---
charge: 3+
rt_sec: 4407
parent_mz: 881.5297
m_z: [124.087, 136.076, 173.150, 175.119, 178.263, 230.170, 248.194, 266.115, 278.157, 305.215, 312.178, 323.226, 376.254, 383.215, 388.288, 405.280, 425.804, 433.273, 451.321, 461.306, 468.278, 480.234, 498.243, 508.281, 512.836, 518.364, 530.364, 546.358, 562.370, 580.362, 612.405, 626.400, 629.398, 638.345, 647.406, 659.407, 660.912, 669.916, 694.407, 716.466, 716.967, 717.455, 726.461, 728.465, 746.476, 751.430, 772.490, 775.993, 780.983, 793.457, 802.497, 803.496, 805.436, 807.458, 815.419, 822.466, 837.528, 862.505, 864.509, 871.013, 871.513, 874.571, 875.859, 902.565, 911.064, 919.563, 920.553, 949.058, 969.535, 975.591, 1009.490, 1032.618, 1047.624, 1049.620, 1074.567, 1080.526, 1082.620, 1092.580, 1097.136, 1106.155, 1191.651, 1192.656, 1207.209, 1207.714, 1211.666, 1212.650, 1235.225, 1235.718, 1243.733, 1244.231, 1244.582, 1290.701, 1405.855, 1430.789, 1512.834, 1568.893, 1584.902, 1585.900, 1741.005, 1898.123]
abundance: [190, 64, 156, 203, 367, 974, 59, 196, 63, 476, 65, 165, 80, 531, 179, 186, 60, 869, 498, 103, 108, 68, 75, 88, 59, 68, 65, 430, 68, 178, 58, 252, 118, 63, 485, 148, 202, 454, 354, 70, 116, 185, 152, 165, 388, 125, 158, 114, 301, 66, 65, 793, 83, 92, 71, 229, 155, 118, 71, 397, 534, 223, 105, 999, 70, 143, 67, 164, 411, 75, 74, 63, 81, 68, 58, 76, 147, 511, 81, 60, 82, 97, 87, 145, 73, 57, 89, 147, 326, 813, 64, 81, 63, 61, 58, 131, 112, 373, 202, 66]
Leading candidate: (tmtpro)-QLTVGVPK(tmtpro)EIFQNEK(tmtpro)
Confidence in the match: near certain, 99%
Mods: a TMTpro tag on the N-terminus, a TMTpro tag on K8 and a TMTpro tag on K15 | Theoretical neutral mass: 2641.5625 Da | Error: +1.8 ppm | Precursor neutral mass: 2641.567 Da
Matched peaks:
y1	451.32
y2	580.36
y3	694.41
y4	822.47
y5	969.54
y6	1082.62
y7	1211.67
y9	1741.01
y9²⁺	871.01
y10²⁺	920.55
y11²⁺	949.06
b1	433.27
b2	546.36
b3	647.41
b4	746.48
b5	803.50
b6	902.57
b8²⁺	716.47
b9²⁺	780.98
b10²⁺	837.53
b11²⁺	911.06
y4-NH3	805.44
y9-NH3²⁺	862.51
y14-NH3²⁺	1097.14
b3-H2O	629.40
b4-H2O	728.47
a1	405.28
a2	518.36
a6	874.57
precursor-NH3³⁺	875.86
internal PK(tmtpro)	530.36
internal PK(tmtpro)E	659.41
internal PK(tmtpro)EI	772.49
internal PK(tmtpro)EIF	919.56
internal PK(tmtpro)EIFQ	1047.62
cleaved tag	305.22
b8²⁺ iso1	716.97
y9²⁺ iso1	871.51

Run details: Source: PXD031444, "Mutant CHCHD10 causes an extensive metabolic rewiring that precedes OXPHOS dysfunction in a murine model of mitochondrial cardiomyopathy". Organism of origin: Mus musculus. Recorded for this sample: material: heart. Digestion enzyme: trypsin. Instrument = Orbitrap Fusion Lumos; fragmentation = HCD.